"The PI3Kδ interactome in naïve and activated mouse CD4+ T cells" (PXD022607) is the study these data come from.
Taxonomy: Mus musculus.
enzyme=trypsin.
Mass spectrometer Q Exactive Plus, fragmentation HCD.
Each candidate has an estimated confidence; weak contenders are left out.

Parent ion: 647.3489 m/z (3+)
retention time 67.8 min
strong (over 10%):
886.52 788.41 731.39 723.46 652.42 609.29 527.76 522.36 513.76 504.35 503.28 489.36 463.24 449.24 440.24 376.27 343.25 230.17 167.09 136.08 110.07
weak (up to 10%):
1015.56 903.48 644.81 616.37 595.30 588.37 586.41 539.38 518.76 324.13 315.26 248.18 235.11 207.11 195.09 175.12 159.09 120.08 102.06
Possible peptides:
* (tmt)-LC(cam)IDGHEYAYLK(tmt)	very high, 99%
Formula: C83[13C]8H140N18[15N]2O24S; Precursor mass error: -1.6 ppm; Protein's organism: Mus musculus; Precursor neutral mass: 1939.025 Da; Stretches of unproven order: none
Peak labels:
ion	m/z
y1 +K(tmt)	376.27
y2 +L	489.36
y3 +Y	652.42
y4 +A	723.46
y5 +Y	886.52
y6 +E	1015.56
b1 +(tmt)-L	343.25
b2 +C(cam)	503.28
b3 +I	616.37
b4 +D	731.39
b5 +G	788.41
b6(2+) +H	463.24
b7(2+) +E	527.76
b8(2+) +Y	609.29
b9(2+) +A	644.81
b7-18(2+)	518.76
a1	315.26
a3	588.37
internal GH-28	167.09
internal GH	195.09
internal YA-28	207.11
internal YA	235.11
internal GHE	324.13
immonium E	102.06
immonium H	110.07
immonium Y	136.08
intact tag	230.17